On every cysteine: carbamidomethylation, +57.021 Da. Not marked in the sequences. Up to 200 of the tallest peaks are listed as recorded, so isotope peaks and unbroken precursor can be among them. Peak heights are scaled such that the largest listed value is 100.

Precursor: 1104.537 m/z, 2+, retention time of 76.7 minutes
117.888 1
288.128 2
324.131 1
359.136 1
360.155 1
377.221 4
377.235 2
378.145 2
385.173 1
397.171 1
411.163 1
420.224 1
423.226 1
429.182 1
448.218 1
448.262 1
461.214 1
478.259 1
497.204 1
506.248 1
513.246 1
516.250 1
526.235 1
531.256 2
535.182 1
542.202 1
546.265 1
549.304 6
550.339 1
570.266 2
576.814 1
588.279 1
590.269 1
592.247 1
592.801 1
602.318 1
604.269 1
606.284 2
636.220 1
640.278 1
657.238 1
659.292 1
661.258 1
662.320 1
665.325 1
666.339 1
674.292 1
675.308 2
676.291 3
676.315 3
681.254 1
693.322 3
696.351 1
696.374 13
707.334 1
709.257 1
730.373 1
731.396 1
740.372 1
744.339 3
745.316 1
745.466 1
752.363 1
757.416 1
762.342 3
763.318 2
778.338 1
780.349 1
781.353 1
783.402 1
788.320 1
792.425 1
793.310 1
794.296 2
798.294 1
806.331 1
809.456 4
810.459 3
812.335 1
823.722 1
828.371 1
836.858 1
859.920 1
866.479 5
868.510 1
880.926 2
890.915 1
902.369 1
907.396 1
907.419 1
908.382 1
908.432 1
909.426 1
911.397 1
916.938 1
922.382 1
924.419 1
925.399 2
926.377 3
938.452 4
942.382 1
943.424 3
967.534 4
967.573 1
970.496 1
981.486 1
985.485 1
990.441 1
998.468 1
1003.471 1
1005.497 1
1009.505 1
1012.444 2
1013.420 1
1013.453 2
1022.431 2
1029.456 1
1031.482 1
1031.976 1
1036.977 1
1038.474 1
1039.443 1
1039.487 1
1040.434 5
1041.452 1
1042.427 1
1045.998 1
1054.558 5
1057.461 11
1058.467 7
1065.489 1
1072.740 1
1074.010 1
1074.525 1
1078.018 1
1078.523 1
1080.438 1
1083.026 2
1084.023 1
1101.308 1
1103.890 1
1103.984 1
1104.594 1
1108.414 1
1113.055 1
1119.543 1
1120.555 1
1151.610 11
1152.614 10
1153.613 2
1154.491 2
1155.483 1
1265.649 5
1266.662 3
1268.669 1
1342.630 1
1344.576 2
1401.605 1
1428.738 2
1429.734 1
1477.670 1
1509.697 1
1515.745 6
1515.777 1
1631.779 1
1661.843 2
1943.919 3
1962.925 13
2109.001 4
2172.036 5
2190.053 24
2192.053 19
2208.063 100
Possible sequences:
1) VFSNTGSSYNPSTGIFTAMVK (0.99)
Formula: C98H150N24O32S; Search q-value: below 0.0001; Observed mass: 2207.059 Da; Residues the ladder does not order: F2-N4, T5-G6, V20-K21
What each peak is: y3 (377.221) | a4 (420.224) | b4 (448.218) | y4 (448.262) | b5-H2O (531.256) | y5 (549.304) | b6-H2O (588.279) | b6 (606.284) | a7 (665.325) | b7-H2O (675.308) | b7-NH3 (676.291) | b7 (693.322) | y6 (696.374) | b8-H2O (762.342) | b8-NH3 (763.318) | b8 (780.349) | b8 13C (781.353) | y7-NH3 (792.425) | y7 (809.456) | y7 13C (810.459) | y8 (866.479) | y17++ (880.926) | b9-H2O (925.399) | b9-NH3 (926.377) | b9 (943.424) | y9 (967.534) | a10 (1029.456) | b10-H2O (1039.443) | b10-NH3 (1040.434) | y20-H2O++ (1045.998) | y10 (1054.558) | b10 (1057.461) | b10 13C (1058.467) | y11 (1151.610) | y11 13C (1152.614) | y11 13C2 (1153.613) | b11 (1154.491) | y12 (1265.649) | y12 13C (1266.662) | y13 (1428.738) | y13 13C (1429.734) | y14 (1515.745) | y19-H2O (1943.919) | b19 (1962.925) | y20 (2109.001) | parent (2208.063)

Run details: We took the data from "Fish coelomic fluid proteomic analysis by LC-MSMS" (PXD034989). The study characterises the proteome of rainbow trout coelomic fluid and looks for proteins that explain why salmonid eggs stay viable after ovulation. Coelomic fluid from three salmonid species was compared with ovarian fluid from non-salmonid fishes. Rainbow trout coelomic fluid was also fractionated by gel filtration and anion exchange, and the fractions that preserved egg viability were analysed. The digesting enzyme was trypsin. Instrument of acquisition: timsTOF Pro.